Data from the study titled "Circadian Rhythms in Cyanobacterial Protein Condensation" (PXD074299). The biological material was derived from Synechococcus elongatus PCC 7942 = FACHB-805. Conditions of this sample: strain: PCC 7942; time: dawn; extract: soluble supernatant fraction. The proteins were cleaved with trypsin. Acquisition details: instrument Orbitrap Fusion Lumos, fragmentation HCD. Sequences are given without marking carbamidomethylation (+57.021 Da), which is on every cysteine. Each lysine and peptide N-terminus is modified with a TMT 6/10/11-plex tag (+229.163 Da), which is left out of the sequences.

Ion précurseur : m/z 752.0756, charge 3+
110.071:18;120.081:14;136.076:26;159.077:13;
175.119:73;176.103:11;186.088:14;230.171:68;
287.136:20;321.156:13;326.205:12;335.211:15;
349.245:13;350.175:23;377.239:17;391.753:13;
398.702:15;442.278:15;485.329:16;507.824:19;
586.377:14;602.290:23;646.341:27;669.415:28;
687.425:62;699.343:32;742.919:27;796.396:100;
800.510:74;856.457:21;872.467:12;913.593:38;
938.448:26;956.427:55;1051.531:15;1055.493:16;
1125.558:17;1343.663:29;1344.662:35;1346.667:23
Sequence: AALTTLITGQVCPPPAGSDR
Posterior probability: 0.99
Alternative assignments: none in contention
Modified residues: only the fixed ones; Explained intensity: 62%; Cleavages seen: 11 of 19; From protein: GST N-terminal domain-containing protein (Synpcc7942_0771, Q31Q66); Protein positions: 324-343; Protein's organism: Synechococcus elongatus
Annotated peaks:
mz,ion
175.119,y1
602.290,y6
699.343,y7
350.175,y7(2+)
796.396,y8
398.702,y8(2+)
956.427,y9
1055.493,y10
485.329,b3
586.377,b4
687.425,b5
800.510,b6
913.593,b7
669.415,b5-H2O
159.077,TG internal
186.088,GQ internal
287.136,TGQ internal
230.171,intact tag